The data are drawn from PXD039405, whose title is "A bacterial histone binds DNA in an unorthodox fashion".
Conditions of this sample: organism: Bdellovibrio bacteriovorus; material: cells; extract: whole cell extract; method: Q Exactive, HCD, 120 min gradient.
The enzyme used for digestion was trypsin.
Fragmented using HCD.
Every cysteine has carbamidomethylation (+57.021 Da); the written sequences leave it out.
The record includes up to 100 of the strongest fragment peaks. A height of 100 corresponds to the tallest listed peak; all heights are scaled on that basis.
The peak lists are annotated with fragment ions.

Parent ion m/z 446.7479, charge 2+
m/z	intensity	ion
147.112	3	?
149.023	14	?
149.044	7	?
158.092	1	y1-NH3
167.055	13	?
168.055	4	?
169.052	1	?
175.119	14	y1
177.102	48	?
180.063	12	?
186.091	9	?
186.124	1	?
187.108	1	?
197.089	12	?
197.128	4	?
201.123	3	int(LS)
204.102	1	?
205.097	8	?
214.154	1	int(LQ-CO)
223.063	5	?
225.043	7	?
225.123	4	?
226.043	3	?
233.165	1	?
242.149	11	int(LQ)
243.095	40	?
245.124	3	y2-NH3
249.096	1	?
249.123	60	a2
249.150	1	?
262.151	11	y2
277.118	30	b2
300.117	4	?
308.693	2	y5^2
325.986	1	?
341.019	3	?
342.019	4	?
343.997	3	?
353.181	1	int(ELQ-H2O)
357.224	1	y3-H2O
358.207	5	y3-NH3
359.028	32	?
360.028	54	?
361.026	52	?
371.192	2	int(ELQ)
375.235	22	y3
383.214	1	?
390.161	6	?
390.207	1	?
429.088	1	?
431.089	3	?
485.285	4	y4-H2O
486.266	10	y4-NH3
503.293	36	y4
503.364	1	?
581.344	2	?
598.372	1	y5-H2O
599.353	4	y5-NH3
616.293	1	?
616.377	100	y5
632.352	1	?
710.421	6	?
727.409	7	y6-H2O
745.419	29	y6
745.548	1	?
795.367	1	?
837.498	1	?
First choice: FELQLSR (near certain, 99%)
Modifications: none | Monoisotopic mass: 891.4814 Da | Precursor mass error: -0.2 ppm | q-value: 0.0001 | Source protein: FecR protein domain-containing protein (Bd3031, Q6MIW4) | Location: 654-660 | Observed mass: 891.481 Da